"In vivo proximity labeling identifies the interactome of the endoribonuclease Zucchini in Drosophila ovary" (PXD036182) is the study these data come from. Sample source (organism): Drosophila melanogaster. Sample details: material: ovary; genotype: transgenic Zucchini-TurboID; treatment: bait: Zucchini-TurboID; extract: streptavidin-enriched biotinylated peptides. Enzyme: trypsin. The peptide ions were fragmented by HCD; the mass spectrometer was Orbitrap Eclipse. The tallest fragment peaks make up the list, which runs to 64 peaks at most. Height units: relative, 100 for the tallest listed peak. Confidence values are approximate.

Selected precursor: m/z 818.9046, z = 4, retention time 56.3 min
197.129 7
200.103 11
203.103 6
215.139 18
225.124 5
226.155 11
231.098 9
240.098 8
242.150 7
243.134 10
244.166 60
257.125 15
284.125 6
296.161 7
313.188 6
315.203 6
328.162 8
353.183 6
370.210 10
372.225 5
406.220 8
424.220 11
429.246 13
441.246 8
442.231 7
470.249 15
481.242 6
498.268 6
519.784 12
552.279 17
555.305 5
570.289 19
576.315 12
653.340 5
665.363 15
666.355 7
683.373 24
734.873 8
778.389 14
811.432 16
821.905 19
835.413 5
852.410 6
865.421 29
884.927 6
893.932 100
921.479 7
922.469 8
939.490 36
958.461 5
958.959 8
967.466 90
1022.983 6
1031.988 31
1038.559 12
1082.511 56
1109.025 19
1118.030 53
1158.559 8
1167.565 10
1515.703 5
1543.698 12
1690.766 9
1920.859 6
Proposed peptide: ELAQQIQQVATEFGSSSYVRNTC[Carbamidomethyl]VFGGAPK
Assignment confidence: near certain
Mods: carbamidomethylation on C23
Chemical formula: C142H222N40O47S
Calculated mass: 3271.5932 Da
Precursor mass error: -1.2 ppm
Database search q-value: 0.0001
Residues whose order the peaks leave open: E1-L2, A3-Q4, V19-T22, C23-V24, P29-K30
Fragment ions:
200.103 int. AQ
203.103 int. TE-CO
215.139 a2
225.124 b2-H2O
226.155 y2-H2O
231.098 int. TE
242.150 int. QI
243.134 b2
244.166 y2
257.125 int. QQ
296.161 b3-H2O
313.188 int. LAQ
315.203 y3
328.162 int. AQQ
370.210 int. QQI
372.225 y4
424.220 b4-H2O
429.246 y5
441.246 int. LAQQ
442.231 b4
498.268 int. QQIQ
552.279 b5-H2O
570.289 b5
576.315 y6
653.340 y12++
665.363 b6-H2O
683.373 b6
734.873 y13++
778.389 y14++
811.432 b7
821.905 y15++
835.413 y8
865.421 y16++
884.927 y17-H2O++
893.932 y17++
921.479 b8-H2O
922.469 b8-NH3
939.490 b8
958.461 y18-H2O++
958.959 y18-NH3++
967.466 y18++
1022.983 y19-H2O++
1031.988 y19++
1038.559 b9
1082.511 y20++
1109.025 y21-H2O++
1118.030 y21++
1158.559 y22-H2O++
1167.565 y22++